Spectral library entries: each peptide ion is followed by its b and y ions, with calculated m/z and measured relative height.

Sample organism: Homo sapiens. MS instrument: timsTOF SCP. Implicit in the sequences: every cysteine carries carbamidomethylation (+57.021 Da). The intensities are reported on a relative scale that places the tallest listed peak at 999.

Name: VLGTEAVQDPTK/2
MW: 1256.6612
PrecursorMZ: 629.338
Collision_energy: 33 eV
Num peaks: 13
345.2133 419 y3
371.2289 324 b4
460.2402 536 y4
571.3086 432 b6
588.2988 364 y5
670.3770 292 b7
687.3672 342 y6
758.4043 257 y7
887.4469 544 y8
913.4625 459 b9
988.4946 166 y9
1045.5160 999 y10
1158.6001 279 y11

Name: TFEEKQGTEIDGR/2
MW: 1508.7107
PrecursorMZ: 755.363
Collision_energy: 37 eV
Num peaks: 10
232.1404 937 y2
347.1674 875 y3
378.1660 884 b3
507.2086 840 b4
589.2940 424 y5
747.3632 999 y7
763.3621 451 b6
875.4218 796 y8
1003.5167 469 y9
1163.5579 477 b10

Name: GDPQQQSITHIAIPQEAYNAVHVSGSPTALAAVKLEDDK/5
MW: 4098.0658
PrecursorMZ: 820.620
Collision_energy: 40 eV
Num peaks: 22
262.1397 618 y2
377.1667 670 y3
398.1670 486 b4
459.2505 999 y8^2+
506.2093 453 y4
526.2256 447 b5
603.2991 453 b11^2+
619.2933 401 y5
638.8177 408 b12^2+
654.2842 703 b6
685.8799 480 y13^2+
747.3883 289 y6
757.9067 907 y15^2+
801.4227 427 y16^2+
846.4567 624 y7
850.9569 782 y17^2+
854.4003 381 b8
917.4938 125 y8
919.4863 184 y18^2+
988.5309 618 y9
1061.5605 552 y21^2+
1370.7526 342 y13

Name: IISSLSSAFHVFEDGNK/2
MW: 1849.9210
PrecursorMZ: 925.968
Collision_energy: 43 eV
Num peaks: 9
314.2074 719 b3
318.1772 430 y3
433.2041 999 y4
514.3235 913 b5
562.2467 913 y5
709.3151 279 y6
808.3835 97 y7
1092.5109 730 y9
1250.5801 247 y11

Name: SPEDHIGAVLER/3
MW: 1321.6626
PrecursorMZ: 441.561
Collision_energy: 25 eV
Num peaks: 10
417.2456 708 y3
447.7614 874 y8^2+
505.2749 416 y9^2+
516.3140 874 y4
566.2205 816 b5
618.3226 524 y11^2+
644.3726 999 y6
757.4567 483 y7
807.3632 599 b8
894.5156 450 y8

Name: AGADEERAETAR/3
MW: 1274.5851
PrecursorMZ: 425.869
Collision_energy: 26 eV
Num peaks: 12
246.1561 167 y2
347.2037 136 y3
352.1959 299 y6^2+
416.7172 214 y7^2+
476.2463 150 y4
481.2385 329 y8^2+
538.7520 492 y9^2+
547.2834 132 y5
551.2440 165 b11^2+
574.2706 370 y10^2+
602.7812 999 y11^2+
1030.4436 94 b10

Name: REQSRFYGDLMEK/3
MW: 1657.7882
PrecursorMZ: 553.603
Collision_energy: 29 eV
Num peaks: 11
276.1554 673 y2
329.1750 573 b5^2+
407.1959 633 y3
414.2096 373 b3
520.2800 879 y4
570.2651 999 b9^2+
626.8071 733 b10^2+
692.3273 433 b11^2+
692.3284 426 y6
756.8486 653 b12^2+
1002.4601 286 y8

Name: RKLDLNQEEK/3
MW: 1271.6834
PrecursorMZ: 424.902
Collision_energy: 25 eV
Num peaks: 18
257.1608 635 b4^2+
276.1554 508 y2
285.2033 635 b2
313.7029 127 b5^2+
370.7243 629 b6^2+
380.6954 716 y6^2+
398.2874 283 b3
405.1980 410 y3
434.7536 52 b7^2+
499.2749 502 b8^2+
513.3143 508 b4
533.2566 347 y4
558.7984 999 y9^2+
626.3984 716 b5
647.2995 514 y5
740.4413 514 b6
760.3835 473 y6
875.4105 572 y7

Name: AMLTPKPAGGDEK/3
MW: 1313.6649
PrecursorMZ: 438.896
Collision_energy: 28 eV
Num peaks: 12
276.1554 225 y2
391.1823 340 y3
401.2087 91 y8^2+
417.2166 313 b4
448.2038 483 y4
449.7351 267 y9^2+
500.2589 528 y10^2+
505.2253 538 y5
576.2624 246 y6
673.3151 999 y7
801.4101 188 y8
898.4629 255 y9